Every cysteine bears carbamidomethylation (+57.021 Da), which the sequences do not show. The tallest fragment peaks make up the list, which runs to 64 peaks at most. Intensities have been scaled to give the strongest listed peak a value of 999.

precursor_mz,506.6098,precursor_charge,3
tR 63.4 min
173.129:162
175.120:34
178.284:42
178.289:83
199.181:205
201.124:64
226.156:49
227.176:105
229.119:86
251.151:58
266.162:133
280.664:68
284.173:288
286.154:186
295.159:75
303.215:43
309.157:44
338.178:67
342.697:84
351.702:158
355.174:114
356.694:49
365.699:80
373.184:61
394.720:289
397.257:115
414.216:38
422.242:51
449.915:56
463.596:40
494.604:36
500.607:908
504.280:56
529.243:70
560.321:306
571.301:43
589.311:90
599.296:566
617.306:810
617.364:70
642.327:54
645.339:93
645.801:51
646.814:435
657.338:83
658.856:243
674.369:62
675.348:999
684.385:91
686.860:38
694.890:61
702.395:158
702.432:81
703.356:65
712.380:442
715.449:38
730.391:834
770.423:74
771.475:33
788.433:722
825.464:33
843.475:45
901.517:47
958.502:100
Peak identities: 284.173 y2 +HK, 397.257 y3 +L, 560.321 y4 +Y, 280.664 y4++, 675.348 y5 +D, 338.178 y5++, 788.433 y6 +L, 394.720 y6++, 901.517 y7 +I, 694.890 y11++, 463.596 y11+++, 373.184 b3 +ESR, 617.306 b5 +PF, 309.157 b5++, 730.391 b6 +I, 365.699 b6++, 843.475 b7 +L, 422.242 b7++, 958.502 b8 +D, 266.162 y2-H2O, 657.338 y5-H2O, 770.423 y6-H2O, 355.174 b3-H2O, 599.296 b5-H2O, 712.380 b6-H2O, 356.694 b6-H2O++, 825.464 b7-H2O, 589.311 a5, 702.395 a6, 500.607 parent-H2O+++, 199.181 int(IL-CO), 201.124 int(LD-CO), 227.176 int(IL), 229.119 int(LD), 251.151 int(LH), 414.216 int(YLH), 529.243 int(DYLH)
Top candidate: ESRPFILDYLHK (0.99)
Modified residues: none | Formula: C71H108N18O19 | Mass error: +2.5 ppm | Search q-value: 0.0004 | Species: Escherichia coli | Observed mass: 1516.808 Da

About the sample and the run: Sample species: Escherichia coli. Sample conditions: fraction: peptide SEC fraction 11. Proteolytic enzyme: trypsin. The fragmentation method was HCD, and the measurements were made on Orbitrap Fusion Lumos.